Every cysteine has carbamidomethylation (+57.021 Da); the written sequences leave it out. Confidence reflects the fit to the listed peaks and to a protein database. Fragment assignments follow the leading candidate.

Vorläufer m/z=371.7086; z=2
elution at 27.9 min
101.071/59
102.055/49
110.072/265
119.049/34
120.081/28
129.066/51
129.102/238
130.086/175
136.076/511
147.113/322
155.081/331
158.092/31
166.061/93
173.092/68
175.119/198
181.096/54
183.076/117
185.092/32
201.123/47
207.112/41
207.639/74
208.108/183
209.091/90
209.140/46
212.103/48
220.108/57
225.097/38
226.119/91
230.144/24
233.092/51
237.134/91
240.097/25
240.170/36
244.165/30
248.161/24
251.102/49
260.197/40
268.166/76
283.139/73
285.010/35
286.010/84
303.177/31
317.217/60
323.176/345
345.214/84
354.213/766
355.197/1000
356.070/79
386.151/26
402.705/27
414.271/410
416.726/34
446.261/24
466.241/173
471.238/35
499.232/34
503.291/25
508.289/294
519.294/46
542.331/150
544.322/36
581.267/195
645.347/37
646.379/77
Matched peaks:
- y1, 147.113
- y2, 260.197
- y3, 317.217
- y4, 414.271
- y4++, 207.639
- y6, 542.331
- y1-H2O, 129.102
- y1-NH3, 130.086
- b2-H2O, 183.076
- b3-H2O, 240.097
- a1, 102.055
- a2, 173.092
Best candidate: EAGAPGIK
Confidence: very high, 99%
PTMs: none
Precursor error: +0.7 ppm
Intensity explained: 22%
Backbone bonds with an ion: 5 of 7
Neutral mass: 741.403 Da
Residues whose order the peaks leave open: E1-A2, G3-A4

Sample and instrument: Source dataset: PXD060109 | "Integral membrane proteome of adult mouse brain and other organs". Sample origin: Mus musculus. Conditions of this sample: genotype: wild type; material: forebrain; extract: integral membrane fraction (carbonate-extracted); time: adult. Cleavage enzyme: trypsin.